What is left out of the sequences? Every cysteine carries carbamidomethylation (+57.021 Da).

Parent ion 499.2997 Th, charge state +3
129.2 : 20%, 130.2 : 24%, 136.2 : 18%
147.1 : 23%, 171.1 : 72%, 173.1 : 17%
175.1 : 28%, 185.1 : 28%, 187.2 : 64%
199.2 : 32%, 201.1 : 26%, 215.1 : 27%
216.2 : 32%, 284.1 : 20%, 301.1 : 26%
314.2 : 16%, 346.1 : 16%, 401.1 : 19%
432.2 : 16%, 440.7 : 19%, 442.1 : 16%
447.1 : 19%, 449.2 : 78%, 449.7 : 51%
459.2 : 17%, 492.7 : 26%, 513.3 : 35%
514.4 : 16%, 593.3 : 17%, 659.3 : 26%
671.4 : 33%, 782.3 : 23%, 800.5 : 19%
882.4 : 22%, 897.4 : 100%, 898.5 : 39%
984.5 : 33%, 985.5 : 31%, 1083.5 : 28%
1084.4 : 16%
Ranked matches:
1. VVTIVSPESAPIKR: 0.99
PTMs: none
Elemental formula: C67H118N18O20
Calculated monoisotopic mass: 1494.8770 Da
Precursor mass error: +0.2 ppm
Backbone bonds with an ion: 8 of 13
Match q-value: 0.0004
From protein: Putative regulatory protein Tery_2835 (Tery_2835, Q110R5)
Residues: 19-32
Species: Trichodesmium erythraeum
Order taken from the database: T3-I4, S9-A10, P11-K13
Peak identities: 897.4 y8; 449.2 y8²⁺; 171.1 a2; 898.5 y8 isotope; 513.3 y4; 984.5 y9; 671.4 y6; 199.2 b2; 175.1 y1; 1083.5 y10; 492.7 y9²⁺ or b10²⁺; 800.5 y7; 401.1 y7²⁺; 514.4 y4 isotope; 1084.4 y10 isotope

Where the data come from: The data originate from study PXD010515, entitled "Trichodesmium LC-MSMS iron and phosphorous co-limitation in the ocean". Source species: Trichodesmium erythraeum IMS101. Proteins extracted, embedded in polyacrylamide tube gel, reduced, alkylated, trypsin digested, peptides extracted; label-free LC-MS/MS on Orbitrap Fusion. Enzymatic digestion was performed using trypsin. Measurements were performed with Orbitrap Fusion as the instrument. Fragment tolerance: 0.5 m/z.